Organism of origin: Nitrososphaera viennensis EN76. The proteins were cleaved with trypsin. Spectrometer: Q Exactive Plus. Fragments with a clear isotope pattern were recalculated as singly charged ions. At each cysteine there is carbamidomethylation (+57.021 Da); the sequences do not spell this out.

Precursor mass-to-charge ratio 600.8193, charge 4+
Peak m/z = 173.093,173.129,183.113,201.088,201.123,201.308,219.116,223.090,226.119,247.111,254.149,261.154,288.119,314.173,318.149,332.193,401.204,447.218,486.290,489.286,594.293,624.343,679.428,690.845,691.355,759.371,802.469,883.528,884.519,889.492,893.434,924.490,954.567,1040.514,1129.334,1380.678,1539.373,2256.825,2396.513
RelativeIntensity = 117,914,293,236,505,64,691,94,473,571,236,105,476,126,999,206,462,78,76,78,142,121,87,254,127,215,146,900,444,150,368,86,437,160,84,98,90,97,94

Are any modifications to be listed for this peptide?
No, there is none to report.

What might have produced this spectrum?
- ISAELLQKHPDKFGLEFDANK	0.99

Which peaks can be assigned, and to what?
a2 at 173.129, b8 at 883.528, b2 at 201.123, internal-SAE at 288.119, b4 at 401.204, y8 at 893.434, b2-H2O at 183.113, y12++ at 690.845, b3-H2O at 254.149, internal-AE at 201.088, y13++ at 759.371, y3 at 332.193, y9 at 1040.514, y5 at 594.293, internal-AEL at 314.173, internal-AE-CO at 173.093, y2 at 261.154, y12 at 1380.678, y4 at 447.218

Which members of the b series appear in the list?
b2, b4 and b8.

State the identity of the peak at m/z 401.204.
m/z 401.204 is b4: the first 4 residues (ISAE), charge 1+.

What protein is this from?
30S ribosomal protein S17e (rps17e, A0A060HI72), residues 7 to 27.